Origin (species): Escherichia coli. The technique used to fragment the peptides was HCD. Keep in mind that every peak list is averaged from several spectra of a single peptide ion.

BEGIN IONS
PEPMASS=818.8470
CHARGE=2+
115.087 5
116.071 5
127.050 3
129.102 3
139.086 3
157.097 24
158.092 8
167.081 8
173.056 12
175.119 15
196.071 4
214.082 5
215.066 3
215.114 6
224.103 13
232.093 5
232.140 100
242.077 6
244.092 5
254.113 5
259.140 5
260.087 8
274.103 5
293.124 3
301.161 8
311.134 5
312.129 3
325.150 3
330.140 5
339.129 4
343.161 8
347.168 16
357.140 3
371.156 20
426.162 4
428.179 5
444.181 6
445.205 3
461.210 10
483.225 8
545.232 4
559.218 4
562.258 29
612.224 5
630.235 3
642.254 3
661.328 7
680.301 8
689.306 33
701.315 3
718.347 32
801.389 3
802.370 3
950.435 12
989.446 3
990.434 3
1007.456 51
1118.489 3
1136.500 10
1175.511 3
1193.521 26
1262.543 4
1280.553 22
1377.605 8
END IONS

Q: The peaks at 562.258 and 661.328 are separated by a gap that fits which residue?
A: The two peaks differ by 99.070; this matches valine (V), residue mass 99.068.

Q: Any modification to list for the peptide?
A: Yes, as follows: deamidation on N1 and deamidation on N15.

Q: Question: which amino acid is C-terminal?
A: Arginine, written R.

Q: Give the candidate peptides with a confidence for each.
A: N[+0.9840]GSPSGEGMTGVTNN[+0.9840]GR 99%

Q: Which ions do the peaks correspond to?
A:
129.102 → int. GV-CO
157.097 → int. GV
158.092 → y1-NH3
173.056 → b2
175.119 → y1
215.114 → y2-NH3
232.093 → a3
232.140 → y2
242.077 → b3-H2O
244.092 → int. GEG
260.087 → b3
274.103 → int. SGE
330.140 → y3-NH3
339.129 → b4-H2O
347.168 → y3
357.140 → b4
371.156 → int. PSGE
426.162 → b5-H2O
428.179 → int. PSGEG
461.210 → y4
545.232 → y5-NH3
559.218 → int. PSGEGM
562.258 → y5
612.224 → b7-H2O
630.235 → b7
661.328 → y6
680.301 → y14-H2O++
689.306 → y14++
701.315 → y7-NH3
718.347 → y7
801.389 → y8-H2O
802.370 → y8-NH3
950.435 → y9
989.446 → y10-H2O
990.434 → y10-NH3
1007.456 → y10
1118.489 → y11-H2O
1136.500 → y11
1175.511 → y12-H2O
1193.521 → y12
1262.543 → y13-H2O
1280.553 → y13
1377.605 → y14

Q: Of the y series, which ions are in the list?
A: y1, y2, y3, y4, y5, y6, y7, y9, y10, y11, y12, y13 and y14.